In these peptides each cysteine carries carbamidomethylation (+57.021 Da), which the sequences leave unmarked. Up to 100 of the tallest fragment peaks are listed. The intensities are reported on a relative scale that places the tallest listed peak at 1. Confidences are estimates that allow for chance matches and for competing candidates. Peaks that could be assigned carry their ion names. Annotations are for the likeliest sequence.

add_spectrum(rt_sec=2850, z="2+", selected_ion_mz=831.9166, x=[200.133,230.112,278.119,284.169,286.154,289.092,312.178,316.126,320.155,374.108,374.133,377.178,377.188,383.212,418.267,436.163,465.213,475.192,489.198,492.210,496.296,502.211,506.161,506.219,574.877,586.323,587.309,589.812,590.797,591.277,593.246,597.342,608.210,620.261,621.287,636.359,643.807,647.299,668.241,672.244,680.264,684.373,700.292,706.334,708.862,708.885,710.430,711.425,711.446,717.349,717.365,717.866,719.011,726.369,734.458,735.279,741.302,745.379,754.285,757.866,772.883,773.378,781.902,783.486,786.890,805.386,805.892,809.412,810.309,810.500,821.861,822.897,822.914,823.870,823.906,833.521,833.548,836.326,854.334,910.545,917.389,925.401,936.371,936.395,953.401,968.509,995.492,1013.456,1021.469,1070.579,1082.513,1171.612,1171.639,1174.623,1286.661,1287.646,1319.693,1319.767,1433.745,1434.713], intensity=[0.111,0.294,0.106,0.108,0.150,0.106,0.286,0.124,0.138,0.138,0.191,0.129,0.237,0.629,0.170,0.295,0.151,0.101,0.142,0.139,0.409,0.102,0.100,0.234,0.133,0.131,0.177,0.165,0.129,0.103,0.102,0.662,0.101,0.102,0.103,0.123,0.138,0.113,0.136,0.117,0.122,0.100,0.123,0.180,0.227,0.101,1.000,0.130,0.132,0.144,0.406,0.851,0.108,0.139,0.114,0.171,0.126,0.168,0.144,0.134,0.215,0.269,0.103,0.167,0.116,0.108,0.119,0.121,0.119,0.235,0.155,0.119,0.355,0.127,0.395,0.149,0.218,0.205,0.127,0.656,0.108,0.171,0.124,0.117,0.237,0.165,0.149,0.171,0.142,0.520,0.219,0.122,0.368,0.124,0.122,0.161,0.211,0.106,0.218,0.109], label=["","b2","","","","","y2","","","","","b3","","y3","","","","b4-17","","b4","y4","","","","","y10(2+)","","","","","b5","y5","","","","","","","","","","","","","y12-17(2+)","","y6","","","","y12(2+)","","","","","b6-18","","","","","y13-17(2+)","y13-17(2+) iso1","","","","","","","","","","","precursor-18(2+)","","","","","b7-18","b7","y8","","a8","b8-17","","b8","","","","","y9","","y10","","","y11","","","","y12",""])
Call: TQFDTCTVLTIAHR [almost certain, 99%]
Theoretical neutral mass: 1661.8195 Da | Error: -0.5 ppm | Share of listed intensity explained: 41% | Bonds covered: 11 of 13 | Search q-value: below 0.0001 | Source protein: ATP-binding cassette sub-family C member 3 (ABCC3, O15438) | Taxon: Homo sapiens | Order taken from the database: T1-Q2, H13-R14

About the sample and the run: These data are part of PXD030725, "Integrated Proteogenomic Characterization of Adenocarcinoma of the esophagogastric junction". organism=Homo sapiens. Conditions of this sample: material: esophagogastric junction tissue. For digestion, trypsin was used. For these measurements the instrument was autoflex.